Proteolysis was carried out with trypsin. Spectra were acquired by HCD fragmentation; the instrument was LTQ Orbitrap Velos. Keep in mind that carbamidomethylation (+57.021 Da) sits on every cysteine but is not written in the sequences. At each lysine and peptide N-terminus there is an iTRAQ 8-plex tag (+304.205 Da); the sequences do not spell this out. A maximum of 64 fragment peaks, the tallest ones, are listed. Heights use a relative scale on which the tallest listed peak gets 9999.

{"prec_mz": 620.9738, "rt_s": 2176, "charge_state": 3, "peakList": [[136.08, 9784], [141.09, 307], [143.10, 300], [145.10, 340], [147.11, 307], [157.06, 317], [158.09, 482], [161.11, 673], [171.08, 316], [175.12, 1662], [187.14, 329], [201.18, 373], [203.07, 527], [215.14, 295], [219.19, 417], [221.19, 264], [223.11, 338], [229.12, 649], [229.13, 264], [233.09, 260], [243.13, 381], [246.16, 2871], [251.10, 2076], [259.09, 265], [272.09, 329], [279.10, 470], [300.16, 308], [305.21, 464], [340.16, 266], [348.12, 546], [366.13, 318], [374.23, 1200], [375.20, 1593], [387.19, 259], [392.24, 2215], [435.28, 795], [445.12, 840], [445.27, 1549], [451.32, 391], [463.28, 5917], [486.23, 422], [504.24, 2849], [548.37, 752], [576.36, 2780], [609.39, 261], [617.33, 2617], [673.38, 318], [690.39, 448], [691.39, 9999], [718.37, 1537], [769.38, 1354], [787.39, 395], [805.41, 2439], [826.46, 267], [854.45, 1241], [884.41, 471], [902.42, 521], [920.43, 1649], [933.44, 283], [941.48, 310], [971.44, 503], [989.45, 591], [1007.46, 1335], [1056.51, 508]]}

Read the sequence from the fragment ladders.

Precursor m/z 620.9738, charge 3+, neutral mass 1859.900 Da.

y fragments, read from the C-terminus, starting with one water and one proton (19.018):
y1 175.12: +156.10 = R
y2 246.16: +71.04 = A
y3 375.20: +129.04 = E
y4 504.24: +129.04 = E
y5 617.33: +113.09 = L/I
y6 718.37: +101.04 = T
y7 805.41: +87.04 = S
y8 920.43: +115.02 = D
y9 1007.46: +87.03 = S
Interval from the last y ion to the full peptide (MH+): 853.45 = a stretch that the mass alone does not identify

For the b series, read from the N-terminus and start from a proton (1.007):
b1 392.24: +391.23 = S with the terminal +304.21
b2 463.28: +71.04 = A
b3 576.36: +113.08 = L/I
b4 691.39: +115.03 = D
b5 854.45: +163.06 = Y
b6 941.48: +87.03 = S
b7 1056.51: +115.03 = D

Answer: the peptide is SAIDYSDSTLEEAR, with calculated mass 1859.906 Da. The mass differences alone cannot distinguish L from I.

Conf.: confident, 99%
Peak identities: 136.08 = imm. Y, 158.09 = y1-NH3, 175.12 = y1, 187.14 = internal TL-CO, 203.07 = internal SD, 215.14 = internal TL, 223.11 = internal YS-CO, 229.12 = internal ID, 233.09 = internal YS-H2O, 243.13 = internal LE, 246.16 = y2, 251.10 = internal YS, 259.09 = internal EE, 279.10 = internal DY, 300.16 = internal AID, 305.21 = tag ion, 348.12 = internal DYS-H2O, 366.13 = internal DYS, 375.20 = y3, 392.24 = b1, 435.28 = a2, 445.27 = b2-H2O, 463.28 = b2, 486.23 = y4-H2O, 504.24 = y4, 548.37 = a3, 576.36 = b3, 617.33 = y5, 673.38 = b4-H2O, 691.39 = b4, 718.37 = y6, 787.39 = y7-H2O, 805.41 = y7, 826.46 = a5, 854.45 = b5, 902.42 = y8-H2O, 920.43 = y8, 941.48 = b6, 989.45 = y9-H2O, 1007.46 = y9, 1056.51 = b7